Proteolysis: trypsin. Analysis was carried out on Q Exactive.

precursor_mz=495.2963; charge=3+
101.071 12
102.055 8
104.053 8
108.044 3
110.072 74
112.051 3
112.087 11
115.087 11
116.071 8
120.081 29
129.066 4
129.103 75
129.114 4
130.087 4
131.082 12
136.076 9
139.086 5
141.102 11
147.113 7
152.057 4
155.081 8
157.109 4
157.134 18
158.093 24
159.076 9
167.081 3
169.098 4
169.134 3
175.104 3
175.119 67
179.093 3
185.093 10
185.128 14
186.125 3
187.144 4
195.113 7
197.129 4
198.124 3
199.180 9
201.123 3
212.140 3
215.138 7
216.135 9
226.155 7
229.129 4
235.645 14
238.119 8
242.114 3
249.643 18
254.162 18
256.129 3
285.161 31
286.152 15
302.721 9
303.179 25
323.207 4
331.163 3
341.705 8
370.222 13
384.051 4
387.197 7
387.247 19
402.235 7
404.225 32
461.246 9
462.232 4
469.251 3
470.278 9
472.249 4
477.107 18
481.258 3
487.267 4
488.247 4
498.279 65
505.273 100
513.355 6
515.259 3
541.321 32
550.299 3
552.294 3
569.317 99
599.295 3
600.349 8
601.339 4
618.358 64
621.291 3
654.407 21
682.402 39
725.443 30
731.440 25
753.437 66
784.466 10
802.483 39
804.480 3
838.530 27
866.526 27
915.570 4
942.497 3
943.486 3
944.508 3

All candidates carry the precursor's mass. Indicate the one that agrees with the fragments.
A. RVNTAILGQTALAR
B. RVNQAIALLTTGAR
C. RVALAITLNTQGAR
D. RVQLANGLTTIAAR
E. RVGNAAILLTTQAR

RVNQAIALLTTGAR, listed as B. Ion matches (b and y): 2 for A, 17 for B, 3 for C, 4 for D and 9 for E.

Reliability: 0.99
Identified fragments: 175.119 is y1, 303.179 is y3, 404.225 is y4, 505.273 is y5, 618.358 is y6, 731.440 is y7, 802.483 is y8, 915.570 is y9, 370.222 is b3, 498.279 is b4, 249.643 is b4++, 569.317 is b5, 285.161 is b5++, 682.402 is b6, 341.705 is b6++, 753.437 is b7, 866.526 is b8, 157.109 is y1-H2O, 158.093 is y1-NH3, 229.129 is y2-NH3, 286.152 is y3-NH3, 387.197 is y4-NH3, 487.267 is y5-H2O, 488.247 is y5-NH3, 600.349 is y6-H2O, 601.339 is y6-NH3, 784.466 is y8-H2O, 120.081 is b2-NH3++, 481.258 is b4-NH3, 552.294 is b5-NH3, 129.114 is a1, 541.321 is a5, 654.407 is a6, 725.443 is a7, 838.530 is a8, 129.066 is int GA, 131.082 is int TG-CO, 157.134 is int AI-CO, 159.076 is int TG, 185.128 is int AI, 187.144 is int LT-CO, 197.129 is int LT-H2O, 215.138 is int LT, 331.163 is int TTGA, 101.071 is immonium Q, 112.087 is immonium R-NH3